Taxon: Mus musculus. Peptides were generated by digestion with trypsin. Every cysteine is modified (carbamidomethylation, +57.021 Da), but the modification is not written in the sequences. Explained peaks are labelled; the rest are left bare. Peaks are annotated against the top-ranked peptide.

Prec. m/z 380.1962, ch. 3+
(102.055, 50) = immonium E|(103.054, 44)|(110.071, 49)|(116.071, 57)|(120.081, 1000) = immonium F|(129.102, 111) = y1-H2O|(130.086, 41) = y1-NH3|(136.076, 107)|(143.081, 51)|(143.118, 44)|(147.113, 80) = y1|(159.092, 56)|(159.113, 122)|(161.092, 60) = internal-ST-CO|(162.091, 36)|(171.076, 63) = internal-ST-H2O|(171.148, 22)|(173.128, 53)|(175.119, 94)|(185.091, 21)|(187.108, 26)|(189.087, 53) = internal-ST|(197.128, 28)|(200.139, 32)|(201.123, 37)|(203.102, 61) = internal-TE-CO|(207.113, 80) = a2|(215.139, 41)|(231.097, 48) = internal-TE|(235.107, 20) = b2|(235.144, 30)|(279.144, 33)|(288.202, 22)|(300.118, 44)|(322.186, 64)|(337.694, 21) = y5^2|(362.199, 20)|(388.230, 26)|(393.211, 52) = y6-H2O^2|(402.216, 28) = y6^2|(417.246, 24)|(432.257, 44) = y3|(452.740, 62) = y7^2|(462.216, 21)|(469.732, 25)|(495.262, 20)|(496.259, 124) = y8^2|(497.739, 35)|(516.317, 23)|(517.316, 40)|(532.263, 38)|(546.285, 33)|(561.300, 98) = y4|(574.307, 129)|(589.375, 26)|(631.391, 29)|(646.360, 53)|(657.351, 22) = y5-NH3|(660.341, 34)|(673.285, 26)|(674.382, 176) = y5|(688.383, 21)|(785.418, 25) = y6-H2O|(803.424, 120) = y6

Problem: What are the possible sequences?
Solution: FSTELEREK, very strong, 99%

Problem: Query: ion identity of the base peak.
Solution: m/z 120.081 is due to immonium F, that is, the immonium ion of phenylalanine.